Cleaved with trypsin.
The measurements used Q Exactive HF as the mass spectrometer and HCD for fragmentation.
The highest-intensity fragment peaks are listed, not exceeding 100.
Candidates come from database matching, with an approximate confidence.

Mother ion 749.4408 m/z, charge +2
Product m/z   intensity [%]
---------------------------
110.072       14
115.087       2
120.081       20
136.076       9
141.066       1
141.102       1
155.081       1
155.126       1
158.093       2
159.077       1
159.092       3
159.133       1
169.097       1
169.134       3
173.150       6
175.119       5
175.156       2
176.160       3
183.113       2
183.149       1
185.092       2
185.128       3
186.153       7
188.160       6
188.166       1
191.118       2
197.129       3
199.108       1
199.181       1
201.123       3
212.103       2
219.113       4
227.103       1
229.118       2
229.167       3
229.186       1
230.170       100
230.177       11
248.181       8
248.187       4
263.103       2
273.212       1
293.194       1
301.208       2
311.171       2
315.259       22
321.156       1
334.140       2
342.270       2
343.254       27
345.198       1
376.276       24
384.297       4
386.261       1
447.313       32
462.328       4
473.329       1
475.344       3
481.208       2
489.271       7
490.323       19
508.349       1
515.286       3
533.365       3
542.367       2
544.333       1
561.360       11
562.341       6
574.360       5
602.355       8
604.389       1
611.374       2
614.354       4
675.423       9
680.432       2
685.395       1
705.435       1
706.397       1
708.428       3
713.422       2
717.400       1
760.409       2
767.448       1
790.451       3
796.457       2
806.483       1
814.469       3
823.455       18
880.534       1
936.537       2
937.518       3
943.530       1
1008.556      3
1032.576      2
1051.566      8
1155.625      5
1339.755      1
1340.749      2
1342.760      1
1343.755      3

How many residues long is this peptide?
9 residues long.

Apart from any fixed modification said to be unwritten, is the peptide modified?
Yes. Present: a TMT 6/10/11-plex tag on the N-terminus and a TMT 6/10/11-plex tag on K9.

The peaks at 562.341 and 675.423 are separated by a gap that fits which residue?
Peak-to-peak difference 113.082; matches leucine or isoleucine (L/I), residue mass 113.084.

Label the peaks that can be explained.
376.276: y1 +K(tmt)
447.313: y2 +A
562.341: y3 +D
675.423: y4 +L
790.451: y5 +D
937.518: y6 +F
1008.556: y7 +A
1155.625: y8 +F
343.254: b1 +(tmt)-I
490.323: b2 +F
561.360: b3 +A
708.428: b4 +F
823.455: b5 +D
936.537: b6 +L
1051.566: b7 +D
544.333: y3-H2O
315.259: a1
462.328: a2
533.365: a3
680.432: a4
191.118: FA-CO internal
201.123: DL-CO internal
219.113: FA internal
229.118: DL internal
263.103: FD internal
334.140: AFD internal
481.208: FAFD internal
120.081: immonium F
230.170: whole tag

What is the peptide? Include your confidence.
(tmt)-IFAFDLDAK(tmt) - 99%

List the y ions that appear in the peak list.
y1, y2, y3, y4, y5, y6, y7 and y8.

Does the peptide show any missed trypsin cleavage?
None were missed.

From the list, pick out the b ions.
b1, b2, b3, b4, b5, b6 and b7.

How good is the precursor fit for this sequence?
By calculation the m/z is 749.4395, which means an error of +1.7 ppm.